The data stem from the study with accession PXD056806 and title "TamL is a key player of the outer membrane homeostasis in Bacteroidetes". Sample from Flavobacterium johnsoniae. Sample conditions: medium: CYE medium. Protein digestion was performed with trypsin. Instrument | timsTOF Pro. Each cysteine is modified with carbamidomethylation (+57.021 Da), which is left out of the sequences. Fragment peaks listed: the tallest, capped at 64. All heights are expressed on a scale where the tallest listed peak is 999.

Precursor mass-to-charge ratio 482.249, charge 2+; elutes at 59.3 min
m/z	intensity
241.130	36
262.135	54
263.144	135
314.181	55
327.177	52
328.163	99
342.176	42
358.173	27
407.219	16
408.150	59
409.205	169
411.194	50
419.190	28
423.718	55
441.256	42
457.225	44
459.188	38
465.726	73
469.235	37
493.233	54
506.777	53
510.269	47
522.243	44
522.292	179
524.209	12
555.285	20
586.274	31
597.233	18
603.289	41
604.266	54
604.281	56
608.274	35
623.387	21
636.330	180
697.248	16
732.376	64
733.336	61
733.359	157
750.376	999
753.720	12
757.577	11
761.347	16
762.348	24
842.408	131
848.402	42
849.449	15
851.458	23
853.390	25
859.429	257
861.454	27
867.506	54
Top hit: NVNNLFDK (99%)
PTMs: none; Chemical formula: C42H66N12O14; Calculated mass: 962.4821 Da; Bonds covered: 6 of 7; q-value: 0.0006; Precursor neutral mass: 962.483 Da; Termini: one end was not made by the enzyme; Order not shown by the fragments: D7-K8
Peak labels:
| m/z | ion |
|---|---|
| 262.135 | y2 |
| 328.163 | b3 |
| 342.176 | int NNL |
| 409.205 | y3 |
| 522.292 | y4 |
| 555.285 | b5 |
| 636.330 | y5 |
| 732.376 | y6-H2O |
| 733.359 | y6-NH3 |
| 750.376 | y6 |
| 849.449 | y7 |